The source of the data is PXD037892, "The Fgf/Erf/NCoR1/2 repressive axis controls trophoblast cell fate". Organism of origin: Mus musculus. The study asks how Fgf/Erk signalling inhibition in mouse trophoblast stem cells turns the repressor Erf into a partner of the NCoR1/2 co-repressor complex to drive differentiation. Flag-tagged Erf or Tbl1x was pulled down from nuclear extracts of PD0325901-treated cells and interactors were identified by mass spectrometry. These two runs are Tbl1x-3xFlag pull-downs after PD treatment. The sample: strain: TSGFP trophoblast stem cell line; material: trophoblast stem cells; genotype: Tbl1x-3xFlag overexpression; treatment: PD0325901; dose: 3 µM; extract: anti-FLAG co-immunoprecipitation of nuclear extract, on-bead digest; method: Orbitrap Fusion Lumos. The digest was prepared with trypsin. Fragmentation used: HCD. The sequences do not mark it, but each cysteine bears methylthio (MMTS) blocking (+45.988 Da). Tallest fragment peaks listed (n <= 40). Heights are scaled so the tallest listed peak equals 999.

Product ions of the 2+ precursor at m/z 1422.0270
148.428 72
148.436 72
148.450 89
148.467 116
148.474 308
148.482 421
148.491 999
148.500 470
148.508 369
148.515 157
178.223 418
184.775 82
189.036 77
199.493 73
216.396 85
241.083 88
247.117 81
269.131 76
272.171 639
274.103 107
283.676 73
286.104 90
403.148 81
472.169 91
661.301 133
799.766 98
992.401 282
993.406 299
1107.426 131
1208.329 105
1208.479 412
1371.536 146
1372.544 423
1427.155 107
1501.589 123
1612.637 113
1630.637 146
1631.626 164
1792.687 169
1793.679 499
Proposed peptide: SGEESESESEYEEYTDSEDEMEPR
Match probability: 90%
Modifications: none | Elemental formula: C113H163N27O57S | Monoisotopic mass: 2842.0407 Da | Mass error: -0.4 ppm | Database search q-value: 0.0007 | From protein: Microfibrillar-associated protein 1A (Mfap1a, C0HKD8) | Order not shown by the fragments: S1-E3, S5-E10, Y11-E13, S17-D19, E20-E22, P23-R24
Peak identities: 272.171 is y2; 274.103 is b3; 403.148 is b4; 472.169 is b5-H2O; 661.301 is y5; 992.401 is y8; 993.406 is y8 13C; 1107.426 is y9; 1208.479 is y10; 1371.536 is y11; 1792.687 is y14